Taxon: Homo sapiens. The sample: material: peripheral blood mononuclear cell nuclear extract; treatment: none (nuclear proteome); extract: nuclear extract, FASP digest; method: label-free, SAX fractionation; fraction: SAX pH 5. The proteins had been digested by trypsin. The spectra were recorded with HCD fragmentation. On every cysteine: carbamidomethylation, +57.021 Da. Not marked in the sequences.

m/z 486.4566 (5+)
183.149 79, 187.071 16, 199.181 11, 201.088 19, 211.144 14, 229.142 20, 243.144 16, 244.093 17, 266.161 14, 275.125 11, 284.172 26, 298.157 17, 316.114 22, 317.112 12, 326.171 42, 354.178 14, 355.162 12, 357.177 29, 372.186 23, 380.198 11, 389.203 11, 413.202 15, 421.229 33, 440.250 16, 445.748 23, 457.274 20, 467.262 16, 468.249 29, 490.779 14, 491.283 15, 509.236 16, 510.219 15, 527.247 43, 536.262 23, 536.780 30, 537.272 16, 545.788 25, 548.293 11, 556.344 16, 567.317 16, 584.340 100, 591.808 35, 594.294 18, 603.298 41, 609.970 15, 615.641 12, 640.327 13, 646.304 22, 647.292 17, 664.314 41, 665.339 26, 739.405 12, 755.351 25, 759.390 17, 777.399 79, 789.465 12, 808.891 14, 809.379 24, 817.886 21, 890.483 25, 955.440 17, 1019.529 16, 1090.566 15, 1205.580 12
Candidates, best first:
#1 KNEIVPIDSNLDAEILQDHHK, probability 99%
Chemical formula: C105H170N30O36
Monoisotopic mass: 2427.2394 Da
Share of listed intensity explained: 80%
Cleavages seen: 13 of 20
Source protein: Nesprin-1 (SYNE1, Q8NF91)
Order taken from the database: K1-N2, I4-V5, P6-I7, D8-L11, H20-K21
Fragment annotation: 183.15 = int PI-CO, 187.07 = int DA, 201.09 = int AE, 211.14 = int PI, 243.14 = b2, 244.09 = int NE, 266.16 = y2-H2O, 275.13 = int HH, 284.17 = y2, 316.11 = int DAE, 317.11 = int DSN, 326.17 = int PID, 354.18 = b3-H2O, 355.16 = b3-NH3, 357.18 = int NEI, 372.19 = b3, 380.20 = y6-H2O^2+, 389.20 = y6^2+, 413.20 = int PIDS, 421.23 = y3, 445.75 = y7^2+, 467.26 = b4-H2O, 468.25 = b4-NH3, 527.25 = int PIDSN, 536.26 = y4, 536.78 = y9-H2O^2+, 537.27 = y9-NH3^2+, 545.79 = y9^2+, 556.34 = a5, 567.32 = b5-NH3, 584.34 = b5, 594.29 = y10-H2O^2+, 603.30 = y10^2+, 615.64 = y16^3+, 640.33 = int PIDSNL, 646.30 = y5-H2O, 647.29 = y5-NH3, 664.31 = y5, 759.39 = y6-H2O, 777.40 = y6, 808.89 = y14-H2O^2+, 809.38 = y14-NH3^2+, 817.89 = y14^2+, 890.48 = y7, 1019.53 = y8, 1090.57 = y9, 1205.58 = y10